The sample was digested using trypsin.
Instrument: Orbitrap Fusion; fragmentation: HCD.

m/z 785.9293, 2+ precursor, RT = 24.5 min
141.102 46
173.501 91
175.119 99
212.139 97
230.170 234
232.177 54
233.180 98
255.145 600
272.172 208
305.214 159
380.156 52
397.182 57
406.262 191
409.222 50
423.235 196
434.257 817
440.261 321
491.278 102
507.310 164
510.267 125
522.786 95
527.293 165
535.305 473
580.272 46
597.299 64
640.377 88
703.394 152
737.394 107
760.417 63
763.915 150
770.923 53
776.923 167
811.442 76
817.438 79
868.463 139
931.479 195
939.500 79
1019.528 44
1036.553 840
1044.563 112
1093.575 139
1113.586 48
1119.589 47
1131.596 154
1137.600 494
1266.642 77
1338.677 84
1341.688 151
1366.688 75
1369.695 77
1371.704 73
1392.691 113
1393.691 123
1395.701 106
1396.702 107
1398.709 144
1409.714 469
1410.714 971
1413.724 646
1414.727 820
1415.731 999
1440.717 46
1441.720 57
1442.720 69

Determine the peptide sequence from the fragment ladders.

The uncharged mass of the precursor at m/z 785.9293 (2+) is 1569.844 Da.

y series, C-terminal end first, starting from the mass of water plus a proton (19.018):
y1 175.119: +156.101 = R
y2 272.172: +97.053 = P
y4 440.261: +168.089 = a gap (could be A + P, in either order)
y5 527.293: +87.032 = S
y6 640.377: +113.084 = L/I
y8 811.442: +171.065 = a gap (could be G + N, in either order)
y9 868.463: +57.021 = G
y10 939.500: +71.037 = A
y11 1036.553: +97.053 = P
y12 1137.600: +101.047 = T
Step from the last y ion to MH+: 433.25 = E with the terminal +304.21

b series from the N-terminal end, starting value H+ (1.007):
b1 434.257: +433.250 = E with the terminal +304.21
b2 535.305: +101.048 = T
b4 703.394: +168.089 = a gap (could be A + P, in either order)
b5 760.417: +57.023 = G
b6 817.438: +57.021 = G
b7 931.479: +114.041 = N
b8 1044.563: +113.084 = L/I
b9 1131.596: +87.033 = S

These singly charged ions give only part of the sequence: (+304.21)-ETPAGGNLS{168.089}PR. L is written for L/I.

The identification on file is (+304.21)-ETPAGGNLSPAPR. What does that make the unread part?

PA accounts for the 168.089 gap (calc. 168.090).
Peptide mass: 1569.844 Da (calculated).

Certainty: 99%
What each peak is: [(175.119, "y_1"), (255.145, "y_2-NH3"), (272.172, "y_2"), (305.214, "tag ion"), (397.182, "PAGGN internal"), (406.262, "a_1"), (423.235, "y_4-NH3"), (434.257, "b_1"), (440.261, "y_4"), (507.310, "a_2"), (510.267, "y_5-NH3"), (527.293, "y_5"), (535.305, "b_2"), (640.377, "y_6"), (703.394, "b_4"), (737.394, "y_7-NH3"), (760.417, "b_5"), (776.923, "precursor-H2O 2+"), (811.442, "y_8"), (817.438, "b_6"), (868.463, "y_9"), (931.479, "b_7"), (939.500, "y_10"), (1019.528, "y_11-NH3"), (1036.553, "y_11"), (1044.563, "b_8"), (1113.586, "b_9-H2O"), (1119.589, "y_12-H2O"), (1131.596, "b_9"), (1137.600, "y_12")]